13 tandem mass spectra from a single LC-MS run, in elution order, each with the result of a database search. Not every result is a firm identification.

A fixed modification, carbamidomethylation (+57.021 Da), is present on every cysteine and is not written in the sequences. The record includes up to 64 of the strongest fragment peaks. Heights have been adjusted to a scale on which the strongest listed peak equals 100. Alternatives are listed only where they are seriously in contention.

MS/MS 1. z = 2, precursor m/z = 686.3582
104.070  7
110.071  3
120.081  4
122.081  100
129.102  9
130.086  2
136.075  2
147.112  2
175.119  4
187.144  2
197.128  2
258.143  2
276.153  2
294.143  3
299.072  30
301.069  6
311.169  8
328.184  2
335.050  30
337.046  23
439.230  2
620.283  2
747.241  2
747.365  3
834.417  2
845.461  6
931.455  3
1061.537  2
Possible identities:
1) NPVQVTIGTADEK (0.90)
Fragment annotation:
104.070  7 (unassigned)
110.071  3 (unassigned)
120.081  4 (unassigned)
122.081  100 (unassigned)
129.102  9 (y1-H2O)
130.086  2 (y1-NH3)
136.075  2 (unassigned)
147.112  2 (y1)
175.119  4 (unassigned)
187.144  2 (unassigned)
197.128  2 (unassigned)
258.143  2 (y2-H2O)
276.153  2 (y2)
294.143  3 (b3-NH3)
299.072  30 (unassigned)
301.069  6 (unassigned)
311.169  8 (b3)
328.184  2 (unassigned)
335.050  30 (unassigned)
337.046  23 (unassigned)
439.230  2 (b4)
620.283  2 (y6)
747.241  2 (unassigned)
747.365  3 (unassigned)
834.417  2 (y8)
845.461  6 (unassigned)
931.455  3 (unassigned)
1061.537  2 (y10)

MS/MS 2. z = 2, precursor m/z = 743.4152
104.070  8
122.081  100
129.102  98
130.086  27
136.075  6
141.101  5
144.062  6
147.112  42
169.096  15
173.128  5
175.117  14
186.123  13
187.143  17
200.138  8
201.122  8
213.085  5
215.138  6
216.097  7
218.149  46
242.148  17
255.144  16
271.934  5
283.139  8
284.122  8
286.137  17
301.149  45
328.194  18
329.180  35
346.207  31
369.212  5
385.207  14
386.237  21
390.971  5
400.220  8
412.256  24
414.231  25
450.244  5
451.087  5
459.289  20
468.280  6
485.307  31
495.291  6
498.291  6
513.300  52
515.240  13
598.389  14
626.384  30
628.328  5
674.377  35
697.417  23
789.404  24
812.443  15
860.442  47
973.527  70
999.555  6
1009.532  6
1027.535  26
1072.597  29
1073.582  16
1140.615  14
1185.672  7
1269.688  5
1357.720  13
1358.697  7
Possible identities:
1) KGDIVLGEGSGGLGVK (0.75)
Fragment annotation:
104.070  8 (unassigned)
122.081  100 (unassigned)
129.102  98 (y1-H2O)
130.086  27 (y1-NH3)
136.075  6 (unassigned)
141.101  5 (unassigned)
144.062  6 (unassigned)
147.112  42 (y1)
169.096  15 (b2-NH3)
173.128  5 (unassigned)
175.117  14 (unassigned)
186.123  13 (b2)
187.143  17 (unassigned)
200.138  8 (unassigned)
201.122  8 (unassigned)
213.085  5 (unassigned)
215.138  6 (unassigned)
216.097  7 (unassigned)
218.149  46 (unassigned)
242.148  17 (unassigned)
255.144  16 (unassigned)
271.934  5 (unassigned)
283.139  8 (b3-H2O)
284.122  8 (b3-NH3)
286.137  17 (internal-GDI)
301.149  45 (b3)
328.194  18 (unassigned)
329.180  35 (y8-NH3++)
346.207  31 (unassigned)
369.212  5 (unassigned)
385.207  14 (internal-GDIV)
386.237  21 (a4)
390.971  5 (unassigned)
400.220  8 (unassigned)
412.256  24 (unassigned)
414.231  25 (b4)
450.244  5 (unassigned)
451.087  5 (unassigned)
459.289  20 (unassigned)
468.280  6 (unassigned)
485.307  31 (a5)
495.291  6 (b5-H2O)
498.291  6 (unassigned)
513.300  52 (b5)
515.240  13 (unassigned)
598.389  14 (a6)
626.384  30 (b6)
628.328  5 (unassigned)
674.377  35 (y8)
697.417  23 (unassigned)
789.404  24 (unassigned)
812.443  15 (b8)
860.442  47 (y10)
973.527  70 (y11)
999.555  6 (unassigned)
1009.532  6 (unassigned)
1027.535  26 (unassigned)
1072.597  29 (y12)
1073.582  16 (unassigned)
1140.615  14 (unassigned)
1185.672  7 (y13)
1269.688  5 (unassigned)
1357.720  13 (y15)
1358.697  7 (unassigned)

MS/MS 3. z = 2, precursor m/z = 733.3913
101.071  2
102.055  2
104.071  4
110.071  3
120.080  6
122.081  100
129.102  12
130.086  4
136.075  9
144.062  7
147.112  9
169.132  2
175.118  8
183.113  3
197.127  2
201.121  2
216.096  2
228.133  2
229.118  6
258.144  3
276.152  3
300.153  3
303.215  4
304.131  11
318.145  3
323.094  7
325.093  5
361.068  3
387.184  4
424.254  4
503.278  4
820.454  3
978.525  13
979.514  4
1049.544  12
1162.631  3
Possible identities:
1) VGM(ox)LASAGFLVQEK (0.99)
Fragment annotation:
101.071  2 (imm. Q)
102.055  2 (imm. E)
104.071  4 (unassigned)
110.071  3 (unassigned)
120.080  6 (imm. F)
122.081  100 (unassigned)
129.102  12 (a2)
130.086  4 (y1-NH3)
136.075  9 (unassigned)
144.062  7 (unassigned)
147.112  9 (y1)
169.132  2 (unassigned)
175.118  8 (unassigned)
183.113  3 (unassigned)
197.127  2 (unassigned)
201.121  2 (unassigned)
216.096  2 (internal-SAG)
228.133  2 (unassigned)
229.118  6 (unassigned)
258.144  3 (y2-H2O)
276.152  3 (y2)
300.153  3 (unassigned)
303.215  4 (unassigned)
304.131  11 (b3)
318.145  3 (internal-GM(ox)L)
323.094  7 (unassigned)
325.093  5 (unassigned)
361.068  3 (unassigned)
387.184  4 (y3-NH3)
424.254  4 (b5-CH4SO)
503.278  4 (y4)
820.454  3 (y7)
978.525  13 (y9)
979.514  4 (unassigned)
1049.544  12 (y10)
1162.631  3 (y11)

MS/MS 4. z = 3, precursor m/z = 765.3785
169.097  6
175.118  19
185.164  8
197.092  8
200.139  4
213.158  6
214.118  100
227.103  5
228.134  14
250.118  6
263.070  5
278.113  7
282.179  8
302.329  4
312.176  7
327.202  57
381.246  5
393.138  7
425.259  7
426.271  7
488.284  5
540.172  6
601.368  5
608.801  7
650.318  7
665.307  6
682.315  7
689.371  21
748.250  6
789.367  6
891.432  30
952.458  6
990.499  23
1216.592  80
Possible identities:
1) VNIVINYDM(ox)PEVSDTYLHR (0.99)
Fragment annotation:
169.097  6 (unassigned)
175.118  19 (y1)
185.164  8 (internal-IV-CO)
197.092  8 (b2-NH3)
200.139  4 (internal-NI-CO)
213.158  6 (internal-IV)
214.118  100 (b2)
227.103  5 (internal-PE)
228.134  14 (internal-NI)
250.118  6 (internal-NY-CO)
263.070  5 (internal-DM(ox))
278.113  7 (internal-NY)
282.179  8 (unassigned)
302.329  4 (unassigned)
312.176  7 (y2)
327.202  57 (b3)
381.246  5 (unassigned)
393.138  7 (internal-NYD)
425.259  7 (y3)
426.271  7 (b4)
488.284  5 (unassigned)
540.172  6 (internal-NYDM(ox))
601.368  5 (unassigned)
608.801  7 (y10++)
650.318  7 (y11-CH4SO++)
665.307  6 (unassigned)
682.315  7 (y11++)
689.371  21 (y5)
748.250  6 (unassigned)
789.367  6 (unassigned)
891.432  30 (y7)
952.458  6 (unassigned)
990.499  23 (y8)
1216.592  80 (y10)

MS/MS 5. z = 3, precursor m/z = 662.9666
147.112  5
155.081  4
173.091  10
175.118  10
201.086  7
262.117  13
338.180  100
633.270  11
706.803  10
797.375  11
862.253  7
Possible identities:
1) EAFNLFDTDHSGSIDYR (0.90)
Fragment annotation:
147.112  5 (unassigned)
155.081  4 (unassigned)
173.091  10 (a2)
175.118  10 (y1)
201.086  7 (b2)
262.117  13 (internal-FN)
338.180  100 (y2)
633.270  11 (y11++)
706.803  10 (y12++)
797.375  11 (y7)
862.253  7 (unassigned)

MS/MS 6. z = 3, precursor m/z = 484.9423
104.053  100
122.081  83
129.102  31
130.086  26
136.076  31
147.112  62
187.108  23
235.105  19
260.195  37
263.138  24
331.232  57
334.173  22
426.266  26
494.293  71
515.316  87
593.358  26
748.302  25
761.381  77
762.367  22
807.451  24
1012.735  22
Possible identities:
1) KTVTAMDIVYALK (0.90)
Fragment annotation:
104.053  100 (imm. M)
122.081  83 (unassigned)
129.102  31 (y1-H2O)
130.086  26 (y1-NH3)
136.076  31 (imm. Y)
147.112  62 (y1)
187.108  23 (unassigned)
235.105  19 (internal-YA)
260.195  37 (y2)
263.138  24 (internal-VY)
331.232  57 (y3)
334.173  22 (internal-VYA)
426.266  26 (unassigned)
494.293  71 (y4)
515.316  87 (unassigned)
593.358  26 (y5)
748.302  25 (unassigned)
761.381  77 (unassigned)
762.367  22 (unassigned)
807.451  24 (unassigned)
1012.735  22 (unassigned)

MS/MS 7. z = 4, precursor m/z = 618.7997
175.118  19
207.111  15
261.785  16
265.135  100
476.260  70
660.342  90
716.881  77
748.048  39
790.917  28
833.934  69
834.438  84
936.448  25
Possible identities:
1) GVESCCLSFIVQRPAYEPGFR (0.90)
Fragment annotation:
175.118  19 (y1)
207.111  15 (unassigned)
261.785  16 (unassigned)
265.135  100 (unassigned)
476.260  70 (y4)
660.342  90 (y11++)
716.881  77 (y12++)
748.048  39 (unassigned)
790.917  28 (unassigned)
833.934  69 (y14++)
834.438  84 (y14++ isotope)
936.448  25 (y8)

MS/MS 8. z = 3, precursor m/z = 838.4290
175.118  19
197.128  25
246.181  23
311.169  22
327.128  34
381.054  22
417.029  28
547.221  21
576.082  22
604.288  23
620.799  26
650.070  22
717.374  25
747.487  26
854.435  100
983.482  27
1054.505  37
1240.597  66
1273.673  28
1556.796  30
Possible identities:
1) ETNYGLKPAVTVWAEHLNDEVK (0.90)
Fragment annotation:
175.118  19 (unassigned)
197.128  25 (unassigned)
246.181  23 (y2)
311.169  22 (unassigned)
327.128  34 (b3-H2O)
381.054  22 (unassigned)
417.029  28 (unassigned)
547.221  21 (unassigned)
576.082  22 (unassigned)
604.288  23 (y5)
620.799  26 (y10++)
650.070  22 (unassigned)
717.374  25 (y6)
747.487  26 (unassigned)
854.435  100 (y7)
983.482  27 (y8)
1054.505  37 (y9)
1240.597  66 (y10)
1273.673  28 (b12)
1556.796  30 (unassigned)

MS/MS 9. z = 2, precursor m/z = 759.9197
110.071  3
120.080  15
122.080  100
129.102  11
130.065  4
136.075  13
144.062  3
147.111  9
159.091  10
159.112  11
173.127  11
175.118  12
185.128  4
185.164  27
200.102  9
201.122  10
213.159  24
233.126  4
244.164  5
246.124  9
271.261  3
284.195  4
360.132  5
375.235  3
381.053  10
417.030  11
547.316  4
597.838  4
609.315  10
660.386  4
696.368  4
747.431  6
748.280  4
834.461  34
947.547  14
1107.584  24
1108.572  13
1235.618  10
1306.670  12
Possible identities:
1) LVAQCISSLTASLR (0.99)
Fragment annotation:
110.071  3 (unassigned)
120.080  15 (unassigned)
122.080  100 (unassigned)
129.102  11 (unassigned)
130.065  4 (unassigned)
136.075  13 (unassigned)
144.062  3 (unassigned)
147.111  9 (unassigned)
159.091  10 (unassigned)
159.112  11 (unassigned)
173.127  11 (unassigned)
175.118  12 (y1)
185.128  4 (unassigned)
185.164  27 (a2)
200.102  9 (unassigned)
201.122  10 (unassigned)
213.159  24 (b2)
233.126  4 (unassigned)
244.164  5 (unassigned)
246.124  9 (unassigned)
271.261  3 (unassigned)
284.195  4 (b3)
360.132  5 (internal-AQC)
375.235  3 (y3)
381.053  10 (unassigned)
417.030  11 (unassigned)
547.316  4 (y5)
597.838  4 (unassigned)
609.315  10 (y11-H2O++)
660.386  4 (unassigned)
696.368  4 (unassigned)
747.431  6 (y7)
748.280  4 (unassigned)
834.461  34 (y8)
947.547  14 (y9)
1107.584  24 (y10)
1108.572  13 (unassigned)
1235.618  10 (unassigned)
1306.670  12 (y12)

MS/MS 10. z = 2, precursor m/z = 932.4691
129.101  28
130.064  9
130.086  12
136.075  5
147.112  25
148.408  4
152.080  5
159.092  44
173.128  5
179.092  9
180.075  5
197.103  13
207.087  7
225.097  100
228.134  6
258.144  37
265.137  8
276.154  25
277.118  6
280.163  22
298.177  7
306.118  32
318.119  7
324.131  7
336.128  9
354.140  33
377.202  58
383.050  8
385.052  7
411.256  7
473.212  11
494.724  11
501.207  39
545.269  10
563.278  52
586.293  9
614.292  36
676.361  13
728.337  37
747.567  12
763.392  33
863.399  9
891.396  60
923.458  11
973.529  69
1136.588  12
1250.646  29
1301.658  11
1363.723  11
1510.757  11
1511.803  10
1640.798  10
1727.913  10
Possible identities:
1) HSEFINYPISLWTEK (0.99)
Fragment annotation:
129.101  28 (y1-H2O)
130.064  9 (unassigned)
130.086  12 (y1-NH3)
136.075  5 (imm. Y)
147.112  25 (y1)
148.408  4 (unassigned)
152.080  5 (unassigned)
159.092  44 (imm. W)
173.128  5 (unassigned)
179.092  9 (unassigned)
180.075  5 (unassigned)
197.103  13 (a2)
207.087  7 (b2-H2O)
225.097  100 (b2)
228.134  6 (internal-IN)
258.144  37 (y2-H2O)
265.137  8 (unassigned)
276.154  25 (y2)
277.118  6 (internal-EF)
280.163  22 (internal-PIS-H2O)
298.177  7 (internal-PIS)
306.118  32 (unassigned)
318.119  7 (unassigned)
324.131  7 (unassigned)
336.128  9 (b3-H2O)
354.140  33 (b3)
377.202  58 (y3)
383.050  8 (unassigned)
385.052  7 (unassigned)
411.256  7 (internal-PISL)
473.212  11 (a4)
494.724  11 (b8++)
501.207  39 (b4)
545.269  10 (y4-H2O)
563.278  52 (y4)
586.293  9 (a5)
614.292  36 (b5)
676.361  13 (y5)
728.337  37 (b6)
747.567  12 (unassigned)
763.392  33 (y6)
863.399  9 (a7)
891.396  60 (b7)
923.458  11 (precursor-H2O++)
973.529  69 (y8)
1136.588  12 (y9)
1250.646  29 (y10)
1301.658  11 (b11)
1363.723  11 (y11)
1510.757  11 (unassigned)
1511.803  10 (unassigned)
1640.798  10 (unassigned)
1727.913  10 (unassigned)

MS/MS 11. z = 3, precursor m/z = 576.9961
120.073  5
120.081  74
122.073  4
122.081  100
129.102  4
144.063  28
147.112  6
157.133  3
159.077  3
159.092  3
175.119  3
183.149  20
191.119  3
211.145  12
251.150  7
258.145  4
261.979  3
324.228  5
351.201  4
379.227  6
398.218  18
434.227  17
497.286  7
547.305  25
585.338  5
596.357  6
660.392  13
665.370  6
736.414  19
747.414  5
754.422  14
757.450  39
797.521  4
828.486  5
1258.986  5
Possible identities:
1) IHFVVSAFAPIISAEK (0.99)
Fragment annotation:
120.073  5 (unassigned)
120.081  74 (imm. F)
122.073  4 (unassigned)
122.081  100 (unassigned)
129.102  4 (y1-H2O)
144.063  28 (unassigned)
147.112  6 (y1)
157.133  3 (unassigned)
159.077  3 (internal-SA)
159.092  3 (unassigned)
175.119  3 (unassigned)
183.149  20 (internal-PI-CO)
191.119  3 (unassigned)
211.145  12 (internal-PI)
251.150  7 (b2)
258.145  4 (y2-H2O)
261.979  3 (unassigned)
324.228  5 (internal-PII)
351.201  4 (unassigned)
379.227  6 (y7++)
398.218  18 (b3)
434.227  17 (y4)
497.286  7 (b4)
547.305  25 (y5)
585.338  5 (unassigned)
596.357  6 (b5)
660.392  13 (y6)
665.370  6 (b6-H2O)
736.414  19 (b7-H2O)
747.414  5 (unassigned)
754.422  14 (b7)
757.450  39 (y7)
797.521  4 (unassigned)
828.486  5 (y8)
1258.986  5 (unassigned)

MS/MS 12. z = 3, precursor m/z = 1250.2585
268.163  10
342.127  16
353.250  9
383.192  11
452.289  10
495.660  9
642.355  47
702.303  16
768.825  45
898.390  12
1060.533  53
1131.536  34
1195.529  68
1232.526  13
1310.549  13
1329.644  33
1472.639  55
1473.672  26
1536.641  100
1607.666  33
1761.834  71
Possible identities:
1) AETALRPGYTPGDLGFDPLGLAPEDPAEFAEM(ox)QEK (0.90)
Fragment annotation:
268.163  10 (internal-PLG)
342.127  16 (internal-PED)
353.250  9 (unassigned)
383.192  11 (internal-PGDL)
452.289  10 (unassigned)
495.660  9 (unassigned)
642.355  47 (b6)
702.303  16 (unassigned)
768.825  45 (y13++)
898.390  12 (y7)
1060.533  53 (b10)
1131.536  34 (unassigned)
1195.529  68 (y10)
1232.526  13 (unassigned)
1310.549  13 (y11)
1329.644  33 (b13)
1472.639  55 (y13-CH4SO)
1473.672  26 (unassigned)
1536.641  100 (y13)
1607.666  33 (y14)
1761.834  71 (b17)

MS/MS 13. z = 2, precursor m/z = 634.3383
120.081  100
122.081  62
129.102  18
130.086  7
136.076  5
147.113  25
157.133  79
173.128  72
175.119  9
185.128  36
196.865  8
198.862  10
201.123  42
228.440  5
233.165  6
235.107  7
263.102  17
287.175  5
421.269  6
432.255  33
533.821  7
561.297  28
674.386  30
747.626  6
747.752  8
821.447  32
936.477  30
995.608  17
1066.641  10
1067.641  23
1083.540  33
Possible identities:
1) ALFDFLEGSLR (0.99)
Fragment annotation:
120.081  100 (imm. F)
122.081  62 (unassigned)
129.102  18 (unassigned)
130.086  7 (unassigned)
136.076  5 (unassigned)
147.113  25 (unassigned)
157.133  79 (a2)
173.128  72 (internal-SL-CO)
175.119  9 (y1)
185.128  36 (b2)
196.865  8 (unassigned)
198.862  10 (unassigned)
201.123  42 (internal-SL)
228.440  5 (unassigned)
233.165  6 (unassigned)
235.107  7 (internal-FD-CO)
263.102  17 (internal-FD)
287.175  5 (unassigned)
421.269  6 (unassigned)
432.255  33 (y4)
533.821  7 (unassigned)
561.297  28 (y5)
674.386  30 (y6)
747.626  6 (unassigned)
747.752  8 (unassigned)
821.447  32 (y7)
936.477  30 (y8)
995.608  17 (unassigned)
1066.641  10 (unassigned)
1067.641  23 (unassigned)
1083.540  33 (y9)

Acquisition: Shipboard incubation experiments with natural coastal Antarctic phytoplankton communities tested whether zinc, iron and vitamin B12 limit growth. Seawater was amended with iron, zinc, B12, combinations, or the iron chelator desferrioxamine B, and the biomass was analysed by metaproteomics to detect zinc and iron stress proteins. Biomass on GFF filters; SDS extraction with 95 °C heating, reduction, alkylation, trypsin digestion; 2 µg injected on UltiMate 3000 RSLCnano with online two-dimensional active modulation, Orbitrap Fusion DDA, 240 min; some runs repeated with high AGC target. The sample: organism: marine phytoplankton community (marine metagenome); material: seawater particulate biomass on GFF filter; setting: coastal Antarctic surface ocean, shipboard incubation; treatment: zinc. The digestion used trypsin. The instrument in this experiment was Orbitrap Fusion.